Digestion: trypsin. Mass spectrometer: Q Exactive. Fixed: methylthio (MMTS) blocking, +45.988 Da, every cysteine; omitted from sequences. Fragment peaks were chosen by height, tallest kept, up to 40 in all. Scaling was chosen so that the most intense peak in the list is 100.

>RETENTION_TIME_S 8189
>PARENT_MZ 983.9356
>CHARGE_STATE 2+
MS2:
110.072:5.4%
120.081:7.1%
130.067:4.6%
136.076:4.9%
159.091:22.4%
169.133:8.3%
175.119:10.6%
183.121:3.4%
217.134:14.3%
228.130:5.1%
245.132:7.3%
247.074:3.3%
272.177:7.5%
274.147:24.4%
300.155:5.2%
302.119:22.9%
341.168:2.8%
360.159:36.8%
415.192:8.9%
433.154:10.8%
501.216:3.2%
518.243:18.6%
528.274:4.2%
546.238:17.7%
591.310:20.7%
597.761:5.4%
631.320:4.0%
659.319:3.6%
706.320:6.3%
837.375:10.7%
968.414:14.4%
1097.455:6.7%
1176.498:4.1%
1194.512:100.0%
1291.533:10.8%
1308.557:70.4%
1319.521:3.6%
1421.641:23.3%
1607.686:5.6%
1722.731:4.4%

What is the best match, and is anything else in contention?
1. LMDWINPEMMDSTEVR, 99%

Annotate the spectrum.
{"y10": 1194.512, "y11": 1308.557, "b3": 360.159, "y12": 1421.641, "W immonium": 159.091, "y5": 591.310, "a4": 518.243, "b4": 546.238, "y8": 968.414, "a2": 217.134, "internal MDW": 433.154, "y11-NH3": 1291.533, "y7": 837.375, "y1": 175.119, "b2": 245.132, "y9": 1097.455, "y10^2": 597.761, "y14": 1722.731, "y10-H2O": 1176.498, "b5": 659.319, "internal MD": 247.074}

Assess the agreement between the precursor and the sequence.
Referenced to the computed m/z of 983.9390, the error is -3.5 ppm.

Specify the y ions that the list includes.
y1, y5, y7, y8, y9, y10, y11, y12 and y14.